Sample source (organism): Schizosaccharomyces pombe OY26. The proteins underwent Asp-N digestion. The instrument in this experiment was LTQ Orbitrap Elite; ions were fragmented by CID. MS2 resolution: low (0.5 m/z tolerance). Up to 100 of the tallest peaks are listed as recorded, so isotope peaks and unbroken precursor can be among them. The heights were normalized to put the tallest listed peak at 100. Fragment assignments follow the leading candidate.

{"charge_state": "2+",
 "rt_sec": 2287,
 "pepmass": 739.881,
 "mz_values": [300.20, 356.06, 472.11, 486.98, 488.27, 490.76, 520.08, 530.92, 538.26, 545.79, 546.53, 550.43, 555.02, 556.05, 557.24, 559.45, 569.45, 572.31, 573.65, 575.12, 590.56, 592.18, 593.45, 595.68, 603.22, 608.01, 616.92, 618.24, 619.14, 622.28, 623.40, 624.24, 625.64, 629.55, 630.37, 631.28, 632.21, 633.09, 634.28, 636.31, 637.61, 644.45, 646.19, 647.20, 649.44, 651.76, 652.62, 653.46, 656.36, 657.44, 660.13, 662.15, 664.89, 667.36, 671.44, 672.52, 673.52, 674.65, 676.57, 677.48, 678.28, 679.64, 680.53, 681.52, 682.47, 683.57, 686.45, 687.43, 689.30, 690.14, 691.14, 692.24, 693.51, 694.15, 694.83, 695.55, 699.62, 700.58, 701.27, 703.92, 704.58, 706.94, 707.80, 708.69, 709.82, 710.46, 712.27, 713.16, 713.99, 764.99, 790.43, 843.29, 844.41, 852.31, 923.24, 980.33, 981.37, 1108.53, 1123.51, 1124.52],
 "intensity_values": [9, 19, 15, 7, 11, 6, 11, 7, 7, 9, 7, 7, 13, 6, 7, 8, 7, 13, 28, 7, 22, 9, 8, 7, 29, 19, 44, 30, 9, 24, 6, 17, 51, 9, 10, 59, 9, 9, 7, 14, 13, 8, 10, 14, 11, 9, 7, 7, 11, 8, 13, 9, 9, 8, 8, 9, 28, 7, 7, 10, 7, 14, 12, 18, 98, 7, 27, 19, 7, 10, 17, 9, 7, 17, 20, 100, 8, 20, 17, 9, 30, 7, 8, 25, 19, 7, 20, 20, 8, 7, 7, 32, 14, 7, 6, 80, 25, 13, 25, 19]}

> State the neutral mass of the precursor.
1477.747 Da, where the mass equals 2 times (m/z − 1.00728).

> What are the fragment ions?
- y3 +HEA, 356.06
- y6 +RTV, 712.27
- y7 +M, 843.29
- y8 +H, 980.33
- y8^2, 490.76
- y9 +K, 1108.53
- y12^2 +ALA, 682.47
- b3 +DAL, 300.20
- b6 +AKH, 636.31
- b10, 1123.51
- b11^2 +H, 631.28
- b12^2 +E, 695.55
- y5-18, 538.26
- b6-18, 618.24
- b6-18 M+1, 619.14
- y7 M+1, 844.41
- y8 M+1, 981.37
- b10 M+1, 1124.52

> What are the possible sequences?
DALAKHMRTVHEA (confidence 99%)

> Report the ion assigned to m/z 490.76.
The peak at m/z 490.76 is assigned to y8^2, which represents the last 8 residues (HMRTVHEA), charge 2+.

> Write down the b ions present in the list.
b3, b6, b10, b11 and b12.

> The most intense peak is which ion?
m/z 695.55 is identified as b12^2, representing the first 12 residues (DALAKHMRTVHE), charge 2+.

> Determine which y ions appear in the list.
y3, y6, y7, y8, y9 and y12.